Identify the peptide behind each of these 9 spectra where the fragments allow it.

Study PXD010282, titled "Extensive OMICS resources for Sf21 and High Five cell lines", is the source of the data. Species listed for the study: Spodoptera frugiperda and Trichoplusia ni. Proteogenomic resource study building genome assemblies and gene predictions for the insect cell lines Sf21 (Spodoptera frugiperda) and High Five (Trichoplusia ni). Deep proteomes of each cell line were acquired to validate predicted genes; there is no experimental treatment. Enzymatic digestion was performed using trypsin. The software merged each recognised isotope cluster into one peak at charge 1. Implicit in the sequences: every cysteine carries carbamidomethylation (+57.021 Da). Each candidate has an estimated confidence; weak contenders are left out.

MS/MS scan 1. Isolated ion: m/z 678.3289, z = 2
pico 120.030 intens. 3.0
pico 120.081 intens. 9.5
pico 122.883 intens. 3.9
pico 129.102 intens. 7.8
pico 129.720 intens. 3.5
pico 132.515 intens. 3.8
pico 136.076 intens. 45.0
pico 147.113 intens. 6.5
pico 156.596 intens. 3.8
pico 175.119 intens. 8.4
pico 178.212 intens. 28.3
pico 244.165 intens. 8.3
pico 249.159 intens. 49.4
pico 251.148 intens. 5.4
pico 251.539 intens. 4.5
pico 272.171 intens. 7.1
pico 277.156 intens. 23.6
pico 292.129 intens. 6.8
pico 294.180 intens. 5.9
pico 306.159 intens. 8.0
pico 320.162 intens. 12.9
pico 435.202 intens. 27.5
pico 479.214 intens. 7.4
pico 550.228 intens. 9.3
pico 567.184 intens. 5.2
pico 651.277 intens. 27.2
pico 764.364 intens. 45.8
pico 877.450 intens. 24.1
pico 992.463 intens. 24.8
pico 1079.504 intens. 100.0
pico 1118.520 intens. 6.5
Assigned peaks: none
Proposed peptide: unknown

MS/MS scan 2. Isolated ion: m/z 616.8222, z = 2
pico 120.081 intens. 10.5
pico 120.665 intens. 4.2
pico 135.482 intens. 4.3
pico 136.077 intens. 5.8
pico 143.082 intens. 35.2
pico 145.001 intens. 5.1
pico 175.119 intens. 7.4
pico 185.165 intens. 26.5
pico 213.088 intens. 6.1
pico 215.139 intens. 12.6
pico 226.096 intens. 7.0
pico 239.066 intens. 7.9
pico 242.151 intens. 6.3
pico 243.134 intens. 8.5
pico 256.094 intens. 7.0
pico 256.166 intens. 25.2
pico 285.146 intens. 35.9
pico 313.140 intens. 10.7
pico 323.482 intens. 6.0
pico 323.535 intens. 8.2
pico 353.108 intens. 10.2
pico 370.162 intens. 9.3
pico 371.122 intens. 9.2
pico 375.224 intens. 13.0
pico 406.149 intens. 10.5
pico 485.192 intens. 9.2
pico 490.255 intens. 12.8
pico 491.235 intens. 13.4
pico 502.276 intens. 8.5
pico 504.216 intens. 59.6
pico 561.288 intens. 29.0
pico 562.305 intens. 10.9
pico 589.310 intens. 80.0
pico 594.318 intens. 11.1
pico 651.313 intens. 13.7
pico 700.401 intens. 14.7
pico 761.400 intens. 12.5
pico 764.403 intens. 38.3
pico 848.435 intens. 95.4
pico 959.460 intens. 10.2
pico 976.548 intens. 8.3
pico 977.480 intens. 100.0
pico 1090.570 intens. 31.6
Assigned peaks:
  143.082 b2
  256.166 b3
  375.224 y3
  848.435 y7
  977.480 y8
  1090.570 y9
Proposed peptide: AALEQAHHDIK
Assignment confidence: 45%
Lower-ranked matches: something else, probability 55%

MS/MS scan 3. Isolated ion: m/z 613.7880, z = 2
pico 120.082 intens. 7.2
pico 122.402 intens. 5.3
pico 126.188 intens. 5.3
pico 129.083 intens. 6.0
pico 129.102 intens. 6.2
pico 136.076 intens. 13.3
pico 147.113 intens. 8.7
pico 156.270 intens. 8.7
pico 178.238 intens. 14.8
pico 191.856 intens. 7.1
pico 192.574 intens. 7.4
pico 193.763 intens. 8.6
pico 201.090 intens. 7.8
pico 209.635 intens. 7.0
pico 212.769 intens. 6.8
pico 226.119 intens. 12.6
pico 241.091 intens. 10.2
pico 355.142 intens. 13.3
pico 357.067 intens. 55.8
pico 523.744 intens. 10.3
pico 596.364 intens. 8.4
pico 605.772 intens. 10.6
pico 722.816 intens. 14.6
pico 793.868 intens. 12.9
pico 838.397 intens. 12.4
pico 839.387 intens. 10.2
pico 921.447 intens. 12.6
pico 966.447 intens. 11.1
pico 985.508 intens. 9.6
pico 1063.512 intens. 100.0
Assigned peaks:
  120.082 imm. F
  129.102 y1-H2O
  136.076 imm. Y
  147.113 y1
  523.744 y9-NH3++
  838.397 y7
  966.447 y8
  1063.512 y9
Proposed peptide: YPQSNFEVDK
Assignment confidence: 85%
Lower-ranked matches: something else, probability 15%
Backbone bonds with an ion: 4 of 9

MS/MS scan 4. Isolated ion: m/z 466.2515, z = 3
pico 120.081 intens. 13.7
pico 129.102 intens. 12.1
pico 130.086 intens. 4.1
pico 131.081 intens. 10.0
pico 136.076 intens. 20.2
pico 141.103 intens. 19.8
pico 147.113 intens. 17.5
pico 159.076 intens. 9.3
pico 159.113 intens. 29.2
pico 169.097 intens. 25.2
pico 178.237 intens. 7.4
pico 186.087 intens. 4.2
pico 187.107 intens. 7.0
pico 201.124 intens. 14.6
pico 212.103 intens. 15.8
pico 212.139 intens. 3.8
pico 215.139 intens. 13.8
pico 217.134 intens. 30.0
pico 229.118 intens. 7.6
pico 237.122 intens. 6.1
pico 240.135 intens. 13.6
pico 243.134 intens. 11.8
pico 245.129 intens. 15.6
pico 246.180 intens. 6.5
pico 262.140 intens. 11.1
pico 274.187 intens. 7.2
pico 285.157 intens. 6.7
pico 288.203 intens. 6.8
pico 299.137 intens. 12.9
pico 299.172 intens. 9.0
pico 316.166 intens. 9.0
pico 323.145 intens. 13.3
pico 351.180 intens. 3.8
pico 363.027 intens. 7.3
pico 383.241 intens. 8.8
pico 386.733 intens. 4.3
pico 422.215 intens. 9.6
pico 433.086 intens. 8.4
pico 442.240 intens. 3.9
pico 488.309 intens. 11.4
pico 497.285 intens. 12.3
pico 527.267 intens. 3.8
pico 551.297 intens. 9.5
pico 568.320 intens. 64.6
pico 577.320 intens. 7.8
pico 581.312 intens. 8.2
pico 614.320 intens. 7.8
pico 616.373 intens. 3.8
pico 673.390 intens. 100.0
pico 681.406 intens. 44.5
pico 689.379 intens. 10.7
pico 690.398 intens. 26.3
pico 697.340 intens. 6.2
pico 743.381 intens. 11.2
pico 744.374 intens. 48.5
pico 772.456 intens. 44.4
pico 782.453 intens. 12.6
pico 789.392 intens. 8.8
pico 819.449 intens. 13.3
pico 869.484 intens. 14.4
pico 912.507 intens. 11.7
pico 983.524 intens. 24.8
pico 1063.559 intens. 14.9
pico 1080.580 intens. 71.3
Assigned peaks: none
Proposed peptide: not identified

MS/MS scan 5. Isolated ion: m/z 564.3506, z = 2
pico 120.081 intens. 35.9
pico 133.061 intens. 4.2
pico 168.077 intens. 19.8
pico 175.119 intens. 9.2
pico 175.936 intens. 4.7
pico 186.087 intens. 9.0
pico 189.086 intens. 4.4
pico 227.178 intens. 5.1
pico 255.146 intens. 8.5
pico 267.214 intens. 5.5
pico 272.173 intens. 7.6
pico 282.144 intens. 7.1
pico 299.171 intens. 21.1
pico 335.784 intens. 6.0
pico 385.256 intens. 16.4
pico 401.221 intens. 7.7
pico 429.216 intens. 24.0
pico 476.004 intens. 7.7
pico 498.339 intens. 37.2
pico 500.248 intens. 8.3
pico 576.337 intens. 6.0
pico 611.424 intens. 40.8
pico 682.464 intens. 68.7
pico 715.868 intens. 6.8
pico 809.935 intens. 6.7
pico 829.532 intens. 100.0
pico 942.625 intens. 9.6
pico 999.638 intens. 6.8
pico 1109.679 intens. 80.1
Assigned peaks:
  120.081 imm. F
  168.077 b2-H2O
  175.119 y1
  186.087 b2
  282.144 b3-NH3
  299.171 b3
  829.532 y7
Proposed peptide: NALIPALFLR
Assignment confidence: 35%
Lower-ranked matches: something else, probability 65%

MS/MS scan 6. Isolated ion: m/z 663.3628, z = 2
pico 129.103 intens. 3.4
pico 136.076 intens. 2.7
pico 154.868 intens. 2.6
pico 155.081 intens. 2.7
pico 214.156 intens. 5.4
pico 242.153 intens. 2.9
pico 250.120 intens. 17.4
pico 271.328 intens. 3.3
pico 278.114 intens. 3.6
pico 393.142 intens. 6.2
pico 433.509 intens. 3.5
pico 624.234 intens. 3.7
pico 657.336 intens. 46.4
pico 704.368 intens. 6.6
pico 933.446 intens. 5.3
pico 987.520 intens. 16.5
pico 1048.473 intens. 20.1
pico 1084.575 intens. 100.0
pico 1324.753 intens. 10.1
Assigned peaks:
  214.156 a2
  242.153 b2
  704.368 y8
  987.520 y11
  1084.575 y12
Proposed peptide: QLPPSVSGVAAGSR
Assignment confidence: 60%
Lower-ranked matches: something else, probability 40%

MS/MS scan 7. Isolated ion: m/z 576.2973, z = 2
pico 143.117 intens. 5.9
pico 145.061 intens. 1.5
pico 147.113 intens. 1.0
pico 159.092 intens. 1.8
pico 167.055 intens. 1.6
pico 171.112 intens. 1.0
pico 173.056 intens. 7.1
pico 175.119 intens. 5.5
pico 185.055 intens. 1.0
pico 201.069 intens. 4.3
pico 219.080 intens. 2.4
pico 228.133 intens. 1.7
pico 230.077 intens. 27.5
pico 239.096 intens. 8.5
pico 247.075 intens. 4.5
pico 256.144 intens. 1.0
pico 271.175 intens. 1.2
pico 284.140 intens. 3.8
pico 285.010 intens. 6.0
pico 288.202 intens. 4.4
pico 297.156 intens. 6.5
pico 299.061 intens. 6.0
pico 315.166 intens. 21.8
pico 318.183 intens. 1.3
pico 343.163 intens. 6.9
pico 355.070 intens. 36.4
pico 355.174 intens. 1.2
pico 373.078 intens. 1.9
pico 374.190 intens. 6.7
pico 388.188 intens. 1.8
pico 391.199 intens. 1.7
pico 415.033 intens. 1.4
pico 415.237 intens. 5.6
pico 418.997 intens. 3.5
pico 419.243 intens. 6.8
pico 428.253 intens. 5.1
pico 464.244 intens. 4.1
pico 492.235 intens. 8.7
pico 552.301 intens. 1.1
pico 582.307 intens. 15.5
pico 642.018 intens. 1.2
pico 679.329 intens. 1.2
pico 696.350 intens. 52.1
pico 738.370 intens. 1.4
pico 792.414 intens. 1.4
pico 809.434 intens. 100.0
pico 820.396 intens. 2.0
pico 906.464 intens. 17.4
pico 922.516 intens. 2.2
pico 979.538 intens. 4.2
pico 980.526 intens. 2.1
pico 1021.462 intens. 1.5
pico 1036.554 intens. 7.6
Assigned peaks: none
Proposed peptide: no confident match

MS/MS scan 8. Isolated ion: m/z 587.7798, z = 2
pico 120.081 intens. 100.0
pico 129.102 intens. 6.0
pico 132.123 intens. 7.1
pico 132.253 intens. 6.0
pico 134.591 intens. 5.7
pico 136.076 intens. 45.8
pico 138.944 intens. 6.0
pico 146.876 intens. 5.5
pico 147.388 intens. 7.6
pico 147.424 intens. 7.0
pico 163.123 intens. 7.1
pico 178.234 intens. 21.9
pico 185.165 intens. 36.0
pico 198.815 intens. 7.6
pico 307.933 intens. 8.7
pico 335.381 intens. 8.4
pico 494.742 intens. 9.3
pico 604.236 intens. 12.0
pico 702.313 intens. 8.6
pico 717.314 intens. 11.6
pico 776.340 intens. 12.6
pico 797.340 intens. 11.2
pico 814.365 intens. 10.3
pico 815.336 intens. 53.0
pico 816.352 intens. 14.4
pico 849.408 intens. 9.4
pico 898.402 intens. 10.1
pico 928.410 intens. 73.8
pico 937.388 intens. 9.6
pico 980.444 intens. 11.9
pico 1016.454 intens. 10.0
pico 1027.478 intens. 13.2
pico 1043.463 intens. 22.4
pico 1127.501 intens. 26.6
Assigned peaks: none
Proposed peptide: none found

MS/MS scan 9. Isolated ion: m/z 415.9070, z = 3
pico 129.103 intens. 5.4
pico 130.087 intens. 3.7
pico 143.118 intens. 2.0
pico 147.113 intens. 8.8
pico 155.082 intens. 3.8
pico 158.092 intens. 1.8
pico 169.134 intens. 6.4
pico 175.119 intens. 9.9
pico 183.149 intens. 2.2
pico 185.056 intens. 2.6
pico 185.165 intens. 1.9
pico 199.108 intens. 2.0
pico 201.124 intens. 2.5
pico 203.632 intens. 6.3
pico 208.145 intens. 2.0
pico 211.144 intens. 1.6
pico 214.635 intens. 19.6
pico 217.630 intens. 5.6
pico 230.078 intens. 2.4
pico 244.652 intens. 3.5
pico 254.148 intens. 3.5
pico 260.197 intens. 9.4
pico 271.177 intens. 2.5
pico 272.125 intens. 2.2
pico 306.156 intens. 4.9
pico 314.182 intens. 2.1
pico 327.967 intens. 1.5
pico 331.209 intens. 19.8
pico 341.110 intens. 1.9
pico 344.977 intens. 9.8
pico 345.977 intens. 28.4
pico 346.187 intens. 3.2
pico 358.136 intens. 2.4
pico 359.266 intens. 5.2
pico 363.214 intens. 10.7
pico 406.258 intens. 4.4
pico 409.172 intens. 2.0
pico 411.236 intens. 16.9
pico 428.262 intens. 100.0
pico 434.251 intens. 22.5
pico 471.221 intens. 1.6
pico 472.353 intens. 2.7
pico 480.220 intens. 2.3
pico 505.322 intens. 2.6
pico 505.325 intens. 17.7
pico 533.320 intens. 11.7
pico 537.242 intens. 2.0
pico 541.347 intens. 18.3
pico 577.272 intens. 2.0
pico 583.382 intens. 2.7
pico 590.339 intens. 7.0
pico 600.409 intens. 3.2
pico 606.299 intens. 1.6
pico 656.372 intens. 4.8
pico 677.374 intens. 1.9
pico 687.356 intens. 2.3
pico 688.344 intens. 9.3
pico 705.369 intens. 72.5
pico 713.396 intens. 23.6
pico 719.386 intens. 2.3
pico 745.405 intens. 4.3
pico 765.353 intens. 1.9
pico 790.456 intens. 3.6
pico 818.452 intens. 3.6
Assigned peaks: none
Proposed peptide: none found